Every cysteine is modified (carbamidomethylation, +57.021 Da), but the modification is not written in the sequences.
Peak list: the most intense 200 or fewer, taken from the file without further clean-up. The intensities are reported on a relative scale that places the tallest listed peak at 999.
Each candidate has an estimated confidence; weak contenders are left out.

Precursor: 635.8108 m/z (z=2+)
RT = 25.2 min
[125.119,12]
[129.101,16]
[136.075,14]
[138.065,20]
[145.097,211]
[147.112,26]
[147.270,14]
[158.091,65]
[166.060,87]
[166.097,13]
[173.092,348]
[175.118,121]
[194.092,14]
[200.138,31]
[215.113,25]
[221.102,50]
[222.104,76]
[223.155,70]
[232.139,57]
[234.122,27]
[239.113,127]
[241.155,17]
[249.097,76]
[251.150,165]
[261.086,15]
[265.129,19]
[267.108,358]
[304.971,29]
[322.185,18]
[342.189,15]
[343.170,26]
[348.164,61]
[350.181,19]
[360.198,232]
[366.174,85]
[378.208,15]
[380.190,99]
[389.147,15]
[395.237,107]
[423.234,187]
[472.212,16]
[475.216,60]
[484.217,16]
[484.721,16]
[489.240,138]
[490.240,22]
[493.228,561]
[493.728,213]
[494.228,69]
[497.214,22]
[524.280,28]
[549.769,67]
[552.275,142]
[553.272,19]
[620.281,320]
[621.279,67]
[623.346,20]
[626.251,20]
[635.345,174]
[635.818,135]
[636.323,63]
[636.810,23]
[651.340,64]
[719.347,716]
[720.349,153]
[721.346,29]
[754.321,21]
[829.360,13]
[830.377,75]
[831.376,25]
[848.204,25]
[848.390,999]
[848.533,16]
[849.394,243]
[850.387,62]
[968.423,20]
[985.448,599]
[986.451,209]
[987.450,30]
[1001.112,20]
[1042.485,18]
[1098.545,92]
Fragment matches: y1 +R (175.118) | y2 +G (232.139) | y3 +Q (360.198) | y4 +E (489.240) | y5 +M (620.281) | y6 +V (719.347) | y7 +E (848.390) | y8 +H (985.448) | y8++ (493.228) | y9++ +I (549.769) | b2 +TA (173.092) | b4 +IH (423.234) | b5 +E (552.275) | b6 +V (651.340) | y1-NH3 (158.091) | y2-NH3 (215.113) | y3-H2O (342.189) | y3-NH3 (343.170) | y4-NH3 (472.212) | y7-H2O (830.377) | y8-NH3 (968.423) | y8-H2O++ (484.217) | a2 (145.097) | a4 (395.237) | a5 (524.280) | a6 (623.346) | internal-IH-CO (223.155) | internal-HE-CO (239.113) | internal-HE-H2O (249.097) | internal-IH (251.150) | internal-HE (267.108) | internal-AIH (322.185) | internal-HEV-H2O (348.164) | internal-HEV (366.174) | internal-IHE (380.190) | internal-MEQ (389.147) | internal-HEVM (497.214) | y8-H2O++ iso1 (484.721) | y4 iso1 (490.240) | y8++ iso1 (493.728) | y8++ iso2 (494.228) | y5 iso1 (621.279) | y6 iso1 (720.349) | y7-H2O iso1 (831.376) | y7 iso1 (849.394) | y8 iso1 (986.451) | y8 iso2 (987.450)
Putative peptide: TAIHEVMEQGR
How sure: 99%
PTMs: none; Precursor error: -5.1 ppm; Matched intensity: 85%; Bond coverage: 9 of 10; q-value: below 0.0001; Taxon: Mus musculus; Precursor neutral mass: 1269.607 Da; Order not fixed by the main ion series: T1-A2

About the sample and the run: The origin of the sample is Mus musculus. The sample: material: male germ cells; fraction: fraction 1. Peptides were generated by digestion with trypsin. Instrument: Q Exactive HF, HCD.